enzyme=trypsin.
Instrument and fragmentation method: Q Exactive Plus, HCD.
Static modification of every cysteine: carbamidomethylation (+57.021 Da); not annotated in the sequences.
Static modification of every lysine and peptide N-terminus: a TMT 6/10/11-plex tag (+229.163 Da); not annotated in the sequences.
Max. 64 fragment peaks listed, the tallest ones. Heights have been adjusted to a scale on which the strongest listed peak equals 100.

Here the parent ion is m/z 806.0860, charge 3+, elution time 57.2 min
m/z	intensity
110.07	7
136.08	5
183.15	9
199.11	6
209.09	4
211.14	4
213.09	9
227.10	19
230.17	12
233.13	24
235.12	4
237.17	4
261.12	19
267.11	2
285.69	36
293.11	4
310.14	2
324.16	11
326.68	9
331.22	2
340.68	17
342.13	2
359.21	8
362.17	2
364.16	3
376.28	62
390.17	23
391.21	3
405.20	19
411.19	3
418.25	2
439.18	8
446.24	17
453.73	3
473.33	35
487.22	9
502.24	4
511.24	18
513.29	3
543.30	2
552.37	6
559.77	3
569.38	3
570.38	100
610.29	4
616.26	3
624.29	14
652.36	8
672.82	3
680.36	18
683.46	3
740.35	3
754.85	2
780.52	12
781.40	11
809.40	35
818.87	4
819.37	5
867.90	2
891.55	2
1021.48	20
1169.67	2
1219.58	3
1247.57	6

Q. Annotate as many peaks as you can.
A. 110.07 = imm H, 136.08 = imm Y, 183.15 = int. PI-CO, 199.11 = int. EP-CO, 209.09 = int. EP-H2O, 211.14 = int. PI, 213.09 = int. PD, 227.10 = int. EP, 230.17 = tag ion, 233.13 = int. PY-CO, 235.12 = int. PH, 237.17 = y2++, 261.12 = int. PY, 267.11 = int. HE, 285.69 = y3++, 293.11 = int. YE, 310.14 = int. PDP, 324.16 = int. PEP, 331.22 = a1, 340.68 = b4++, 342.13 = int. EPD, 359.21 = b1, 364.16 = int. PHE, 376.28 = y1, 390.17 = int. EPY, 405.20 = b5++, 418.25 = a2, 439.18 = int. EPDP, 446.24 = b2, 453.73 = b6++, 473.33 = y2, 487.22 = int. PEPY, 502.24 = b7-H2O++, 511.24 = b7++, 543.30 = b3, 552.37 = y3-H2O, 559.77 = b8++, 570.38 = y3, 616.26 = int. PEPYE, 624.29 = b9++, 652.36 = a4, 672.82 = b10++, 680.36 = b4, 683.46 = y4, 780.52 = y5, 781.40 = a5, 809.40 = b5, 818.87 = b12++, 819.37 = b12++ isotope, 891.55 = y6-H2O, 1021.48 = b7, 1169.67 = y8, 1219.58 = a9, 1247.57 = b9

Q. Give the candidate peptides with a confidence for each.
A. ESPHEPDPEPYEPIPPK - firm

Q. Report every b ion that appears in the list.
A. b1, b2, b3, b4, b5, b6, b7, b8, b9, b10 and b12.

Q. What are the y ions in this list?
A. y1, y2, y3, y4, y5 and y8.

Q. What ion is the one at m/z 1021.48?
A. What appears at m/z 1021.48 is b7, namely the first 7 residues (ESPHEPD), charge 1+.